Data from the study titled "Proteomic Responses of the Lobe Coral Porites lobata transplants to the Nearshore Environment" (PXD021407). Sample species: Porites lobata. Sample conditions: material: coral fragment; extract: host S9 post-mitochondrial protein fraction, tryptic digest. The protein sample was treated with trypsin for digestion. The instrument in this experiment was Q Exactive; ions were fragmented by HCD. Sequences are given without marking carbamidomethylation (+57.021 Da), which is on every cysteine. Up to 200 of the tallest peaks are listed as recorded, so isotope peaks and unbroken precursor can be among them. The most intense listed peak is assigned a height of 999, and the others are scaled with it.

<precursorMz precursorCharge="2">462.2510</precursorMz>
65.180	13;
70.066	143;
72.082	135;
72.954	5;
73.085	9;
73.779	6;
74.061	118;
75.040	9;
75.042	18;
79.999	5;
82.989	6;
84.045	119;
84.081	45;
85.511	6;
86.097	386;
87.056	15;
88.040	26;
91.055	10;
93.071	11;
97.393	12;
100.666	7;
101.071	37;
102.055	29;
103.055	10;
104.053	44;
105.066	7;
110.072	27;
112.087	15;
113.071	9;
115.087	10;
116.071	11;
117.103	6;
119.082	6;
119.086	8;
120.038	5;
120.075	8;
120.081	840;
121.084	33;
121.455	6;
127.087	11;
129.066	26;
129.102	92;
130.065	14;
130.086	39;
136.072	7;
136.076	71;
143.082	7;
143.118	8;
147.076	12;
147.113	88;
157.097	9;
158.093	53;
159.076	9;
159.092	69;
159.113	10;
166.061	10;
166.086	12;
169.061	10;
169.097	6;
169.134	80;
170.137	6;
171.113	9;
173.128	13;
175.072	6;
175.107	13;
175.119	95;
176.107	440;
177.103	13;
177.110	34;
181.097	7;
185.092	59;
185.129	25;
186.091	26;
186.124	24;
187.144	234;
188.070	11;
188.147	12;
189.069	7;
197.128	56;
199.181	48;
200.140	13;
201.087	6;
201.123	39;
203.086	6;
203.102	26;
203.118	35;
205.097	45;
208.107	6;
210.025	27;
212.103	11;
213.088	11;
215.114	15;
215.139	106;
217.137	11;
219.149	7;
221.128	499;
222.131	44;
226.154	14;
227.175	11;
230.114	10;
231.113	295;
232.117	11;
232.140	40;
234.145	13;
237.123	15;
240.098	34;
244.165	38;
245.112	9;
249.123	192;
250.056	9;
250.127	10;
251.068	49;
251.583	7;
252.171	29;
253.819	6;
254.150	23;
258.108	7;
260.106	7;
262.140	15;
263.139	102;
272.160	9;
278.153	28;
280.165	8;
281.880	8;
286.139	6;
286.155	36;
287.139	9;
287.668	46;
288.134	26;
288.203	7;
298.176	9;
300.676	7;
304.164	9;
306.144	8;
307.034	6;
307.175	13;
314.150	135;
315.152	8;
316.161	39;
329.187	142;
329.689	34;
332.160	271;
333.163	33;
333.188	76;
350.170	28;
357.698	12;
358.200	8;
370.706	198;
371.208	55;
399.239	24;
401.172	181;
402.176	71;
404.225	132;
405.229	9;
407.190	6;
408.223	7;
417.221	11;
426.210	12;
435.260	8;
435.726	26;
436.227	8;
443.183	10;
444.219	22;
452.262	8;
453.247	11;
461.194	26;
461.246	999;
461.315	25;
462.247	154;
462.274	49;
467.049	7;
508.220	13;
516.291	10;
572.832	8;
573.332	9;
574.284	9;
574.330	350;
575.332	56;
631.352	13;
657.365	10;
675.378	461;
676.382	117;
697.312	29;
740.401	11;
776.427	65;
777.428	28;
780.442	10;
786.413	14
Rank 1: FTTLGATGR
Estimated confidence: 99%
Modified residues: none
Elemental formula: C40H66N12O13
Matched intensity: 51%
Bonds covered: 7 of 8
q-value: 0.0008
Protein match: Uncharacterized protein (PLOB_00045007, A0ABN8PLG4)
Location: 256-264
Organism: Porites lobata
Precursor neutral mass: 922.487 Da
Residues the ladder does not order: L4-G5
Peak annotations:
m/z 175.119: y1
m/z 232.140: y2
m/z 333.188: y3
m/z 404.225: y4
m/z 574.330: y6
m/z 287.668: y6++
m/z 675.378: y7
m/z 776.427: y8
m/z 249.123: b2
m/z 350.170: b3
m/z 158.093: y1-NH3
m/z 215.114: y2-NH3
m/z 316.161: y3-NH3
m/z 444.219: y5-NH3
m/z 657.365: y7-H2O
m/z 329.187: y7-H2O++
m/z 231.113: b2-H2O
m/z 332.160: b3-H2O
m/z 221.128: a2
m/z 453.247: precursor-H2O++
m/z 101.071: int. GA-CO
m/z 129.066: int. GA
m/z 143.118: int. LG-CO
m/z 159.076: int. TG
m/z 171.113: int. LG
m/z 175.107: int. TT-CO
m/z 185.092: int. TT-H2O
m/z 187.144: int. TL-CO
m/z 197.128: int. TL-H2O
m/z 203.102: int. TT
m/z 212.103: int. GAT-H2O
m/z 215.139: int. TL
m/z 230.114: int. GAT
m/z 254.150: int. TLG-H2O
m/z 272.160: int. TLG
m/z 74.061: T immonium
m/z 86.097: L/I immonium
m/z 112.087: R-NH3 immonium
m/z 120.081: F immonium
m/z 121.084: F immonium iso1
m/z 188.147: int. TL-CO iso1
m/z 222.131: a2 iso1
m/z 232.117: b2-H2O iso1
m/z 250.127: b2 iso1
m/z 329.689: y7-H2O++ iso1
m/z 333.163: b3-H2O iso1
m/z 405.229: y4 iso1
m/z 575.332: y6 iso1
m/z 676.382: y7 iso1
m/z 777.428: y8 iso1